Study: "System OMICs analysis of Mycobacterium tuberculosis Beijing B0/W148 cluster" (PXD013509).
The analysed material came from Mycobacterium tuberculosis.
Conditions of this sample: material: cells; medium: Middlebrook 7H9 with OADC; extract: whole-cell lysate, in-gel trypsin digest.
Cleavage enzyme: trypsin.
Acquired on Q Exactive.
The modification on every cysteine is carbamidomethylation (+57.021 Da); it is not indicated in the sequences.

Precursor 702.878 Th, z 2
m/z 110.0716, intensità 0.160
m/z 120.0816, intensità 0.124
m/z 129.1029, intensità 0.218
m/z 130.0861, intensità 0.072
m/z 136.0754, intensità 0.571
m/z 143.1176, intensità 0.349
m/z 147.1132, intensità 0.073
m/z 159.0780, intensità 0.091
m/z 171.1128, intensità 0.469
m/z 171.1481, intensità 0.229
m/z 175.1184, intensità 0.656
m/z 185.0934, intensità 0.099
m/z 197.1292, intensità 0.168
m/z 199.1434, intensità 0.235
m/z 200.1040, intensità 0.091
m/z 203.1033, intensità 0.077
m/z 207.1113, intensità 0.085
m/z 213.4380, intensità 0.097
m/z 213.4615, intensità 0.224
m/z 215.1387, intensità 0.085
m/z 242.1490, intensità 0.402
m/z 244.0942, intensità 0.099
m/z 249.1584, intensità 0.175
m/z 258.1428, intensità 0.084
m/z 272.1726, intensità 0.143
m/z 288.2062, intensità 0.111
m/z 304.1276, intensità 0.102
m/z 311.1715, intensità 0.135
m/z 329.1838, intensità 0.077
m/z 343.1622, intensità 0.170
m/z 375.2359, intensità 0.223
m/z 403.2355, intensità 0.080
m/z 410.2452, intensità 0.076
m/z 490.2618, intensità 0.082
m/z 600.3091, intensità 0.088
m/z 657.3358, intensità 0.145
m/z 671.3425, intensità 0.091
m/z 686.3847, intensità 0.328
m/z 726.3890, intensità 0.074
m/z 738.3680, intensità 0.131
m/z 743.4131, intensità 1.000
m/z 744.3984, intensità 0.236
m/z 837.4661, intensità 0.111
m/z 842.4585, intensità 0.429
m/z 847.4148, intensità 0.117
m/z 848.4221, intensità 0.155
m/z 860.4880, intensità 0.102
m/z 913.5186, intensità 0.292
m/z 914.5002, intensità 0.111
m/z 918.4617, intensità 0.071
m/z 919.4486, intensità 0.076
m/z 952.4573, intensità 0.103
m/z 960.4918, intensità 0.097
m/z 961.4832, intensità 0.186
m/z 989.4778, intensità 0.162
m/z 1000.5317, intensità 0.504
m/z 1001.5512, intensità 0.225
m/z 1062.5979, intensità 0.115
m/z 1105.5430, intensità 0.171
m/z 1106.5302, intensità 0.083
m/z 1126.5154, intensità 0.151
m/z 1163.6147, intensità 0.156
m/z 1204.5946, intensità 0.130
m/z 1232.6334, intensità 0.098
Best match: GLAYSAVGPVDVTR (prob. 99%)
Mods: none; Molecular formula: C62H101N17O20; Explained intensity: 50%; From protein: Cell wall synthesis protein CwsA (cwsA, P9WJF3); Residues: 18-31
Annotated peaks: 175.1184 = y1, 375.2359 = y3, 490.2618 = y4, 686.3847 = y6, 743.4131 = y7, 842.4585 = y8, 913.5186 = y9, 1000.5317 = y10, 1163.6147 = y11, 171.1128 = b2, 242.1490 = b3, 726.3890 = y7-NH3, 143.1176 = a2, 159.0780 = internal-SA, 197.1292 = internal-PV, 258.1428 = internal-SAV, 136.0754 = imm(Y)